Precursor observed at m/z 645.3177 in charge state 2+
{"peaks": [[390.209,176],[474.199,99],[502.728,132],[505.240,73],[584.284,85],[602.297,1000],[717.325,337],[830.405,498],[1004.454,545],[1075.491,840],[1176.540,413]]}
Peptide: ITAC(pam)LDPDGWK [90%]
Elemental formula: C57H88N14O18S
Theoretical neutral mass: 1288.6122 Da
Precursor mass error: +6.7 ppm
Intensity explained: 100%
Bonds covered: 8 of 10
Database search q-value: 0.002
Observed mass: 1288.621 Da
Order not fixed by the main ion series: G9-K11
Fragment assignments: 390.209 = y(3) | 505.240 = y(4) | 602.297 = y(5) | 717.325 = y(6) | 830.405 = y(7) | 1004.454 = y(8) | 502.728 = y(8)++ | 1075.491 = y(9) | 1176.540 = y(10) | 584.284 = y(5)-H2O | 474.199 = AC(pam)LD internal

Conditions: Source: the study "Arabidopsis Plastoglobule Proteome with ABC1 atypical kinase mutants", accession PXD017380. The sample originates from Arabidopsis thaliana. Sample details: strain: Col-0; time: 2.5 weeks growth; medium: soil, 16 hour photoperiod. The sample was digested using trypsin. Data were collected on Q Exactive.